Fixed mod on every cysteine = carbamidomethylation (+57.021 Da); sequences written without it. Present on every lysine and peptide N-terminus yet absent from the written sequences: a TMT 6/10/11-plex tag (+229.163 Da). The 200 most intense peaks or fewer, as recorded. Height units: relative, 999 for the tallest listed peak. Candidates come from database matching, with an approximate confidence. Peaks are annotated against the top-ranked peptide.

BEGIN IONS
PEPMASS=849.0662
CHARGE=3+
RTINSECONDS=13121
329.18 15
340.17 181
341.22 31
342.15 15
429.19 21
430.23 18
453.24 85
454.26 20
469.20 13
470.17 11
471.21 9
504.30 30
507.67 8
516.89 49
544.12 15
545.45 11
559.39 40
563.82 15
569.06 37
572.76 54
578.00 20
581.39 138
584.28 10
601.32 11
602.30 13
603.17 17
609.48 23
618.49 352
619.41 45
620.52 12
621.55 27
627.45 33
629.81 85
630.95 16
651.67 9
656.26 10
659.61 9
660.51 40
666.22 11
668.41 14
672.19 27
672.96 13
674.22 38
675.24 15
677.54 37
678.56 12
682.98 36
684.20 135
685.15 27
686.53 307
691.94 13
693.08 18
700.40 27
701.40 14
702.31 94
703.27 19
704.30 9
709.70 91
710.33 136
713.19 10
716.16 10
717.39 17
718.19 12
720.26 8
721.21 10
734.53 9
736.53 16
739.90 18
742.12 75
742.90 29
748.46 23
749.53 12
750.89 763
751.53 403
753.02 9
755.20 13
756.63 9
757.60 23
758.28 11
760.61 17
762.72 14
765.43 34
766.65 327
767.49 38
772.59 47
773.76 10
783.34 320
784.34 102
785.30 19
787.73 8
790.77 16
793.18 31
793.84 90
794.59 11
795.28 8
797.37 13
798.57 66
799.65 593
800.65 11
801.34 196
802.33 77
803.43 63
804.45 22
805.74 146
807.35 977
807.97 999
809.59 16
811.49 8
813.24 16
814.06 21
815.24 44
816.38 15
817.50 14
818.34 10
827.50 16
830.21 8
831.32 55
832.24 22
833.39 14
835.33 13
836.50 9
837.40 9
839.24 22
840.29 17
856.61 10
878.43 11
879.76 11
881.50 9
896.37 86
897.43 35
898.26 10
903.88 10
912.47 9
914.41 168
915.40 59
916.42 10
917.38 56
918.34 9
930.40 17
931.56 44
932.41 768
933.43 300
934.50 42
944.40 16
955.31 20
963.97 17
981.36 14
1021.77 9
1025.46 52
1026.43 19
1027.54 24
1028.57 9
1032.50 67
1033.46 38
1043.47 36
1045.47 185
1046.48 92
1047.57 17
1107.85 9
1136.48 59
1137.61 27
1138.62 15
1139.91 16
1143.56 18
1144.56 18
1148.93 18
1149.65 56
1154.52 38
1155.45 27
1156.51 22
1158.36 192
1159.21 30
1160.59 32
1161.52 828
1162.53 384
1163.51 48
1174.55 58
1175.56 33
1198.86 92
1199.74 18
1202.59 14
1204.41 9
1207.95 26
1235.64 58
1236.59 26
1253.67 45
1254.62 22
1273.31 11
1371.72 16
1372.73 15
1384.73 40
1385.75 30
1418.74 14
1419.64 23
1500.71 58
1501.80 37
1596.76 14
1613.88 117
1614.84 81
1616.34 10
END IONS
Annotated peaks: [(504.30, "y5"), (932.41, "y9"), (1045.47, "y10 +I"), (1174.55, "y11 +E"), (1384.73, "y13 +PI"), (559.39, "b3 +VTE"), (674.22, "b4 +D"), (917.38, "b6 +EN"), (1032.50, "b7 +D"), (1161.52, "b8 +E"), (581.39, "b8++"), (629.81, "b9++ +P"), (686.53, "b10++ +I"), (1500.71, "b11 +E"), (750.89, "b11++"), (1613.88, "b12 +I"), (807.35, "b12++"), (1158.36, "b19++"), (914.41, "y9-H2O"), (1198.86, "b20-H2O++"), (675.24, "b4 13C"), (915.40, "y9-H2O 13C"), (918.34, "b6 13C"), (933.43, "y9 13C"), (1033.46, "b7 13C"), (1046.48, "y10 13C"), (1162.53, "b8 13C"), (1175.56, "y11 13C"), (1385.75, "y13 13C"), (1501.80, "b11 13C"), (1614.84, "b12 13C")]
Top hit: VTEDENDEPIEIPSEDDGTVL [secure, 99%]
Modifications: only the fixed ones | Calculated mass: 2544.1806 Da | Error: -1.5 ppm | Matched intensity: 44% | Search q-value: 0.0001 | Protein match: TAR DNA-binding protein 43 (Tardbp, A0A8I6GLU8) | Residues: 7-27 | Protein's organism: Rattus norvegicus | Measured neutral mass: 2544.177 Da | Specificity: one end was not made by the enzyme

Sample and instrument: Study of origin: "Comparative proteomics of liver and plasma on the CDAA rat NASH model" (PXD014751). Organism of origin: Rattus norvegicus. The protease here was trypsin. Note that the data were acquired on Orbitrap Fusion Lumos with CID fragmentation. Fragment masses are of low resolution, good to about 0.5 m/z.